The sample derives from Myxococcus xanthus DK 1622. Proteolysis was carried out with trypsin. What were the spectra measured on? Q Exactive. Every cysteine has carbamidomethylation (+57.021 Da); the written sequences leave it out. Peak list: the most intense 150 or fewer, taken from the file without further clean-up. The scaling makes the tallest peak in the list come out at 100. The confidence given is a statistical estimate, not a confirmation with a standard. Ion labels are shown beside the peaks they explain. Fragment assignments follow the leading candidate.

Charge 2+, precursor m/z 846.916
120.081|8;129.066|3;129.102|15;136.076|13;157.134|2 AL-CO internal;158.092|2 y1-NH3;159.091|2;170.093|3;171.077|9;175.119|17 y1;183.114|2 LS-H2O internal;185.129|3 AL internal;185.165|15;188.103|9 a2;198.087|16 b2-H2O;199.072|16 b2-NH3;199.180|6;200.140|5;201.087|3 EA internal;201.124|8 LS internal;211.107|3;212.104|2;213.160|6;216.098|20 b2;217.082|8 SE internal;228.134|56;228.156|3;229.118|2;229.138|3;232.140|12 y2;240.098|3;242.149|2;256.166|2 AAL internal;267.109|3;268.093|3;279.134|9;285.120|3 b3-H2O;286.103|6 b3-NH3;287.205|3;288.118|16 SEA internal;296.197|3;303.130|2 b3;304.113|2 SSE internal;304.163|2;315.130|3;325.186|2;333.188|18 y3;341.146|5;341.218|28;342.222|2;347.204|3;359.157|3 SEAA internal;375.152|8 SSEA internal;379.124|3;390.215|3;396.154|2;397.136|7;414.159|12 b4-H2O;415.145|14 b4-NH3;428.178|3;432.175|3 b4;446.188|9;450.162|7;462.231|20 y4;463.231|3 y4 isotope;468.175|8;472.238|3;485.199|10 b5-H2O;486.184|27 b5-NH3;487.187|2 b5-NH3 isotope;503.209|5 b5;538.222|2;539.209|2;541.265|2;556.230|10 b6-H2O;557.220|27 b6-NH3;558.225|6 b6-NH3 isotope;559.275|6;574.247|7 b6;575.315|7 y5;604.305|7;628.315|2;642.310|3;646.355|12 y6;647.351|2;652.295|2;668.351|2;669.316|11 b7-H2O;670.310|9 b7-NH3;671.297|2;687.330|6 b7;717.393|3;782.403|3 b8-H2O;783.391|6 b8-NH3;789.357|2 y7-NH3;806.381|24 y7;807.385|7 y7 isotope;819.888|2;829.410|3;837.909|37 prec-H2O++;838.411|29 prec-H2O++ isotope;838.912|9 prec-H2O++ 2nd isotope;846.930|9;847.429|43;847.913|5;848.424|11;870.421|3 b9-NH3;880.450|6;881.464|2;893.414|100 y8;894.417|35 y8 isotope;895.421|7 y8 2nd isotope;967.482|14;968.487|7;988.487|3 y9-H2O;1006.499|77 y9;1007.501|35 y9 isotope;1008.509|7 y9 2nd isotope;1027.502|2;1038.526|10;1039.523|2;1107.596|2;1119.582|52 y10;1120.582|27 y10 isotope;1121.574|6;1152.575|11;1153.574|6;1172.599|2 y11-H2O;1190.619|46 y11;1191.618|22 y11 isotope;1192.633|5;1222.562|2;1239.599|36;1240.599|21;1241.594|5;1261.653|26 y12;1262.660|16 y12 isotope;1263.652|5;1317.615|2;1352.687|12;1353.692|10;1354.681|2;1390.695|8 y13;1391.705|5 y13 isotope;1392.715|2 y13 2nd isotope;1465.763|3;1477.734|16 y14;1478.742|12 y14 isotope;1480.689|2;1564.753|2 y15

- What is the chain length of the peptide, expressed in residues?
  The peptide is 16 residues long.

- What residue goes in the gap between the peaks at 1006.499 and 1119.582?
  The separation is 113.083, consistent with leucine or isoleucine (L/I) at residue mass 113.084.

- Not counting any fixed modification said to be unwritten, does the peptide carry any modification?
  Nope.

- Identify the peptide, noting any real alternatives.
  QSSEAALLSCAIETGR
ID confidence: 99%
Alternatives: none
Probable second peptide in the scan: INLISNASYLQETAR (2+), giving 228.134 is b2; 341.218 is b3; 347.204 is y3; 604.305 is y5; 717.393 is y6; 880.450 is y7; 967.482 is y8; 1038.526 is y9; 1239.599 is y11; 1352.687 is y12; 1465.763 is y13